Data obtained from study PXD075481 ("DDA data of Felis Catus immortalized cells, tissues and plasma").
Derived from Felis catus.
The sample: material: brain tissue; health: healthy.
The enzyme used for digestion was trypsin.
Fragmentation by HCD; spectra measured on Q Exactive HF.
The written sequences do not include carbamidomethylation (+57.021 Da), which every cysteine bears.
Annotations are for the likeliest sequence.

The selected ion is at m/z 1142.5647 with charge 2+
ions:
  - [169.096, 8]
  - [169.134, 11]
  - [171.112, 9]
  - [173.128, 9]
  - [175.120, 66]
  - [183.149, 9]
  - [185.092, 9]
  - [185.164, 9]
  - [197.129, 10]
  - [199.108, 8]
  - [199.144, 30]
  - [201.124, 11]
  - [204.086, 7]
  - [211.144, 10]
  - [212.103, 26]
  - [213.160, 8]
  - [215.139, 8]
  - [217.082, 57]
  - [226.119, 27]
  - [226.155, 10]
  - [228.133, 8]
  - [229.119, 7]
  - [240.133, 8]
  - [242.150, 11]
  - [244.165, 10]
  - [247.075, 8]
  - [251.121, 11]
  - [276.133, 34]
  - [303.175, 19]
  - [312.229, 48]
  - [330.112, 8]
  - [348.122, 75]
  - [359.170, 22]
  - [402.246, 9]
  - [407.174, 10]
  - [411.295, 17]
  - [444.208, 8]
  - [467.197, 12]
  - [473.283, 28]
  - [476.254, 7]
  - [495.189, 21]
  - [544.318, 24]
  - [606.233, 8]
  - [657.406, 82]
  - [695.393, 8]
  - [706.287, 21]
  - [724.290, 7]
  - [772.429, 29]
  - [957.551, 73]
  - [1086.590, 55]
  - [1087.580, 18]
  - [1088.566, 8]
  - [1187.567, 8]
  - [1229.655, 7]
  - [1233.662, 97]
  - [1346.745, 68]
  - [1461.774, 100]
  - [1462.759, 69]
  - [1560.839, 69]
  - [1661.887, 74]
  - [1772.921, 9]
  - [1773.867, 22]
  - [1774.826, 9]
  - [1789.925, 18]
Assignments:
y1 175.120
y2 303.175
y3 402.246
y4 473.283
y5 544.318
y6 657.406
y7 772.429
y9 957.551
y10 1086.590
y11 1233.662
y12 1346.745
y13 1461.774
y14 1560.839
y15 1661.887
y16 1789.925
b2 217.082
b3 348.122
b4 495.189
b6 724.290
y16-NH3 1772.921
b3-H2O 330.112
b5-NH3 606.233
b6-H2O 706.287
a4 467.197
internal AV 171.112
internal TV-CO 173.128
internal TV 201.124
internal VQ 228.133
internal DL 229.119
internal AAV 242.150
internal DM 247.075
internal FQ 276.133
internal MFQ 407.174
internal QTVD 444.208
internal FQTV 476.254
Matches:
1. TDMFQTVDLFEGKDLAAVQR [firm]
Modified residues: none
Precursor mass error: -2.5 ppm
Share of listed intensity explained: 72%
Cleavages seen: 17 of 19
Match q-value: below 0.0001
Protein match: Transgelin (TAGLN, A0ABI8ADB1)
Location: 138-157
Observed mass: 2283.115 Da
Order not shown by the fragments: T1-D2, G12-K13